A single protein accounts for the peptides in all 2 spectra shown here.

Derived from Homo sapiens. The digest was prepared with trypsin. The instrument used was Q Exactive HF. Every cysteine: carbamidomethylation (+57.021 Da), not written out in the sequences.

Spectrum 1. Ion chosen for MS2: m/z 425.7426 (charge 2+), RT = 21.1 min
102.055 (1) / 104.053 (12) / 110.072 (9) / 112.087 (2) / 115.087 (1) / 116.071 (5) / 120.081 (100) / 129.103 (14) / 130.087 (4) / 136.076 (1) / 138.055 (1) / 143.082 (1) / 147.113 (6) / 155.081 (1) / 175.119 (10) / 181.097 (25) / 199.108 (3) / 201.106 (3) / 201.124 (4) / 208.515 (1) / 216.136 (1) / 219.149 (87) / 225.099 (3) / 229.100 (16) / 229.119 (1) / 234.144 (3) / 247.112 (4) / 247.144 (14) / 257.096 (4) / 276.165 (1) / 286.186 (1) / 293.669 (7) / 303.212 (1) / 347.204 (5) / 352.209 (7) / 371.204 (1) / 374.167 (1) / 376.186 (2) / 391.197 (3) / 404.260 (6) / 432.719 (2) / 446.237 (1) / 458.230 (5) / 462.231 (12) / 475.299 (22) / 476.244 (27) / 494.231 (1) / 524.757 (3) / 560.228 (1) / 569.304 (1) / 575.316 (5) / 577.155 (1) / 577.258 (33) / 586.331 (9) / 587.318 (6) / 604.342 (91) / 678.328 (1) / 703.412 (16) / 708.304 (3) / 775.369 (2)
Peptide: FVEATRK
Match confidence: 99%
Identified fragments:
102.055 (1) immonium E / 104.053 (12) ? / 110.072 (9) ? / 112.087 (2) immonium R-NH3 / 115.087 (1) ? / 116.071 (5) ? / 120.081 (100) immonium F / 129.103 (14) y1-H2O / 130.087 (4) y1-NH3 / 136.076 (1) ? / 138.055 (1) ? / 143.082 (1) ? / 147.113 (6) y1 / 155.081 (1) ? / 175.119 (10) ? / 181.097 (25) ? / 199.108 (3) ? / 201.106 (3) ? / 201.124 (4) internal-VE-CO / 208.515 (1) ? / 216.136 (1) ? / 219.149 (87) a2 / 225.099 (3) ? / 229.100 (16) ? / 229.119 (1) internal-VE / 234.144 (3) ? / 247.112 (4) ? / 247.144 (14) b2 / 257.096 (4) ? / 276.165 (1) ? / 286.186 (1) y2-NH3 / 293.669 (7) y5-H2O 2+ / 303.212 (1) y2 / 347.204 (5) ? / 352.209 (7) y6 2+ / 371.204 (1) ? / 374.167 (1) ? / 376.186 (2) b3 / 391.197 (3) ? / 404.260 (6) y3 / 432.719 (2) ? / 446.237 (1) ? / 458.230 (5) ? / 462.231 (12) ? / 475.299 (22) y4 / 476.244 (27) ? / 494.231 (1) ? / 524.757 (3) ? / 560.228 (1) ? / 569.304 (1) ? / 575.316 (5) ? / 577.155 (1) ? / 577.258 (33) ? / 586.331 (9) y5-H2O / 587.318 (6) y5-NH3 / 604.342 (91) y5 / 678.328 (1) ? / 703.412 (16) y6 / 708.304 (3) ? / 775.369 (2) ?

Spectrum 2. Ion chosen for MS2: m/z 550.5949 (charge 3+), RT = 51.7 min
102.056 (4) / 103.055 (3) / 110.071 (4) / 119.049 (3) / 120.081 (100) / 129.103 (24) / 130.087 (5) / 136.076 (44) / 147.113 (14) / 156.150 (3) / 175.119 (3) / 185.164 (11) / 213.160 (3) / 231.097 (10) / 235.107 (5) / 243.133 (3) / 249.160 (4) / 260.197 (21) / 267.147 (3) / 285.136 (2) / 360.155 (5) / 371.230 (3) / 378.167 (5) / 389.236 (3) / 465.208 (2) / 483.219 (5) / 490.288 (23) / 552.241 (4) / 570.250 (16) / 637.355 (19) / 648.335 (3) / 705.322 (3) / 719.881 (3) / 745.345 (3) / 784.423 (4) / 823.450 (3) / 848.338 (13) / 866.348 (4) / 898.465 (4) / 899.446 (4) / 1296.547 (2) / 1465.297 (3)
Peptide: EGAKDSYDFFTEIK
Match confidence: 99%
Identified fragments:
102.056 (4) a1 / 103.055 (3) ? / 110.071 (4) ? / 119.049 (3) ? / 120.081 (100) immonium F / 129.103 (24) y1-H2O / 130.087 (5) y1-NH3 / 136.076 (44) immonium Y / 147.113 (14) y1 / 156.150 (3) ? / 175.119 (3) ? / 185.164 (11) ? / 213.160 (3) ? / 231.097 (10) internal-TE / 235.107 (5) ? / 243.133 (3) internal-EI / 249.160 (4) ? / 260.197 (21) y2 / 267.147 (3) ? / 285.136 (2) ? / 360.155 (5) internal-FTE-H2O / 371.230 (3) y3-H2O / 378.167 (5) internal-FTE / 389.236 (3) y3 / 465.208 (2) ? / 483.219 (5) b5-H2O / 490.288 (23) y4 / 552.241 (4) ? / 570.250 (16) b6-H2O / 637.355 (19) y5 / 648.335 (3) ? / 705.322 (3) ? / 719.881 (3) ? / 745.345 (3) ? / 784.423 (4) y6 / 823.450 (3) ? / 848.338 (13) b8-H2O / 866.348 (4) b8 / 898.465 (4) ? / 899.446 (4) y7 / 1296.547 (2) ? / 1465.297 (3) ?

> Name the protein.
2-aminomuconic semialdehyde dehydrogenase (ALDH8A1, Q9H2A2).

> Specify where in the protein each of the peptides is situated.
FVEATRK (307-313), EGAKDSYDFFTEIK (468-481).

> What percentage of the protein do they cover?
4%, that is 21 of 487 residues.